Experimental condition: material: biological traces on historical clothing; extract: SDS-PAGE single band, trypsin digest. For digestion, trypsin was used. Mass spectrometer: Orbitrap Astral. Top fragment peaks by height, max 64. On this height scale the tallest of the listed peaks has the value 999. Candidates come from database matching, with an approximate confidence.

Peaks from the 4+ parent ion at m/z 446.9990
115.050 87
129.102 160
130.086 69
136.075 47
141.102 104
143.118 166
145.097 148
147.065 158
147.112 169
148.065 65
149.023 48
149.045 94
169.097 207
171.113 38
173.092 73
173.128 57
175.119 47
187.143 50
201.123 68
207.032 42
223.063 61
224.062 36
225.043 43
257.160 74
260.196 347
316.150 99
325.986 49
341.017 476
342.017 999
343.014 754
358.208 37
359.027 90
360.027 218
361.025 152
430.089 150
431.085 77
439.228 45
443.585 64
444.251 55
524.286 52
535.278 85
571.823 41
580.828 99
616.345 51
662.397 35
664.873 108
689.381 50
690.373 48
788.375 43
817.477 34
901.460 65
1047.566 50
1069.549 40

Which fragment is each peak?
147.112: y1 +K, 260.196: y2 +I, 689.381: y6, 817.477: y7 +K, 1047.566: y9 +TE, 524.286: y9^2+, 580.828: y10^2+ +L, 616.345: y11^2+ +A, 664.873: y12^2+ +P, 443.585: y12^3+, 115.050: b2 +GG, 129.102: y1-H2O, 130.086: y1-NH3, 571.823: y10-H2O^2+, 439.228: b6-H2O

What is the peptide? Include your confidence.
GGGLTAPALTEKDKADIK
Confidence: high

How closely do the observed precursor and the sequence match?
Since the calculated m/z is 446.9993, the error works out to -0.6 ppm.